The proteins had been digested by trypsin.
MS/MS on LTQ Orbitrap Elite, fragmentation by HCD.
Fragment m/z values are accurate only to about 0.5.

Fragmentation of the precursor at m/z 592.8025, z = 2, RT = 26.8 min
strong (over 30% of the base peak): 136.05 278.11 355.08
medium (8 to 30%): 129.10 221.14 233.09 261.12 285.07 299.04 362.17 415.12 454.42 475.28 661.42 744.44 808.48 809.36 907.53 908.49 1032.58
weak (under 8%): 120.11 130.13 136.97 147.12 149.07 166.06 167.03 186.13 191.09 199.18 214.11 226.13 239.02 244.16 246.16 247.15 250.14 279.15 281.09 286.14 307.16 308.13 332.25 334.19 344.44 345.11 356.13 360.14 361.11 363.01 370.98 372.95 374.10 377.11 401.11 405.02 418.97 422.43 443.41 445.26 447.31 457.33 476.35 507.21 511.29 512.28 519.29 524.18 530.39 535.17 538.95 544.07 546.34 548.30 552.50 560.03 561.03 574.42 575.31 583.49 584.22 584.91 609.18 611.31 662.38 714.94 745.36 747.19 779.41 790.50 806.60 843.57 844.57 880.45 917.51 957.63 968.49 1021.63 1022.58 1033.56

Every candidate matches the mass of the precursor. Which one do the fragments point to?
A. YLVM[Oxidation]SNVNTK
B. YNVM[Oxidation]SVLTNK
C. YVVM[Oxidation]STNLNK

Pick B, YNVM[Oxidation]SVLTNK. Per candidate, the matched b and y ions number 10 for A, 16 for B and 6 for C.

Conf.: 99%
Assigned peaks:
- y1, 147.12
- y3, 362.17
- y4, 475.28
- y5, 574.42
- y6, 661.42
- y7, 808.48
- y8, 907.53
- y8^2, 454.42
- y9, 1021.63
- b2, 278.11
- b3, 377.11
- b4, 524.18
- y1-H2O, 129.10
- y2-NH3, 244.16
- y4-H2O, 457.33
- b3-NH3, 360.14
- a2, 250.14
- y2 or b2-NH3, 261.12
- y3 iso1, 363.01
- y4 iso1, 476.35
- y6 iso1, 662.38
- y7 iso1, 809.36
- y8 iso1, 908.49
- y9 iso1, 1022.58